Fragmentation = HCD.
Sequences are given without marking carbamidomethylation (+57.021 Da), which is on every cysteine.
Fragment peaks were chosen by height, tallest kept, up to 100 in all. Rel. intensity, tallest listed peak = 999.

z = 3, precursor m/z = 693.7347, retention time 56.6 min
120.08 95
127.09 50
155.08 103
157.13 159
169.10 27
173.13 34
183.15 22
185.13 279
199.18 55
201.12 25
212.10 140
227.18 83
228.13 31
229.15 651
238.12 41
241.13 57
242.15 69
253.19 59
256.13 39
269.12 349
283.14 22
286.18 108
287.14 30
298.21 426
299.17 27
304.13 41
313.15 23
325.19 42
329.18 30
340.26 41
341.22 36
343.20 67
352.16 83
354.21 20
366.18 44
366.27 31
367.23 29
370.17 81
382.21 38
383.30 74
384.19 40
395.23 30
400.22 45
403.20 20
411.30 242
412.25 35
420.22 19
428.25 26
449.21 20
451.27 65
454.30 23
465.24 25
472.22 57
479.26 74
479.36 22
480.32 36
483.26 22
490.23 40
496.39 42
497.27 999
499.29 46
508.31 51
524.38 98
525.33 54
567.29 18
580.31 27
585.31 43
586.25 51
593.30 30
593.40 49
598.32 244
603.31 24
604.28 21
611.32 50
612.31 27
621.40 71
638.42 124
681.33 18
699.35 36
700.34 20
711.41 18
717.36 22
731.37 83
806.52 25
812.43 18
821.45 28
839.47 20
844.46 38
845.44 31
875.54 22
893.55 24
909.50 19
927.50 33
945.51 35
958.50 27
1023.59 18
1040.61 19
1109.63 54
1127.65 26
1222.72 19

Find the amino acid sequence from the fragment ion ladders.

The neutral mass of the precursor (m/z 693.7347, 3+) is 2078.182 Da.

Reading the y ions from the C-terminus, with water plus a proton (19.018) as the start:
y2 229.15: +210.13 = a mass that would fit L/I + P
y3 286.18: +57.03 = G
y4 343.20: +57.02 = G
y5 400.22: +57.02 = G
y6 497.27: +97.05 = P
y7 598.32: +101.05 = T
y8 711.41: +113.09 = L/I
y9 839.47: +128.06 = Q
Delta (MH+ - last y): 1239.72 = an unresolved gap

b ladder as read from the N-terminus, with a proton (1.007) as the base:
b2 185.13: +184.12 = a mass that would fit A + L/I
b3 298.21: +113.08 = L/I
b4 411.30: +113.09 = L/I
b5 524.38: +113.08 = L/I
b6 638.42: +114.04 = N
b8 806.52: +168.10 = a mass that would fit A + P
b9 893.55: +87.03 = S
b10 1040.61: +147.06 = F
b11 1127.65: +87.04 = S

Across the two ladders, b 1127.65 to the complement of y 839.47: 113.08 = L/I

Result: (184.12 Da)LLLN(168.10 Da)SFSLQLTPGGG(210.13 Da), incomplete where a mass is shown. Mass does not tell L from I, so L stands for either.

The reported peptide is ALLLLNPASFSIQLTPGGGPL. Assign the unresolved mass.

AL accounts for the 184.12 gap (calc. 184.121).
PA accounts for the 168.10 gap (calc. 168.090).
PL accounts for the 210.13 gap (calc. 210.137).
Its calculated mass is 2078.178 Da, and the precursor gives 2078.182.

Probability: 99%
Peaks accounted for:
ion	m/z
y6	497.27
y2	229.15
b3	298.21
PGGG internal	269.12
b2	185.13
y7	598.32
b4	411.30
a2	157.13
NP internal	212.10
b6	638.42
y3	286.18
PG internal	155.08
b5	524.38
immonium F	120.08
LL internal	227.18
NPAS internal	370.17
a4	383.30
b6-NH3	621.40
IQ internal	242.15
y4	343.20
LL-CO internal	199.18
b11-H2O	1109.63
PG-CO internal	127.09
y5	400.22
PGGGP internal	366.18
a5	496.39
y4-H2O	325.19
PAS-H2O internal	238.12
LLL internal	340.26
PASFS internal	490.23
PAS internal	256.13
LLN internal	341.22
SI-CO internal	173.13
LN internal	228.13
SIQ internal	329.18
y9-H2O	821.45
y7-H2O	580.31
PA internal	169.10
b11	1127.65
b8	806.52
SI internal	201.12
b9	893.55
PASFSI internal	603.31
TPGG internal	313.15
LLLN internal	454.30
b9-H2O	875.54
NPA internal	283.14
PASF internal	403.20
y9	839.47
b12-H2O	1222.72
b10	1040.61
b10-NH3	1023.59
y8	711.41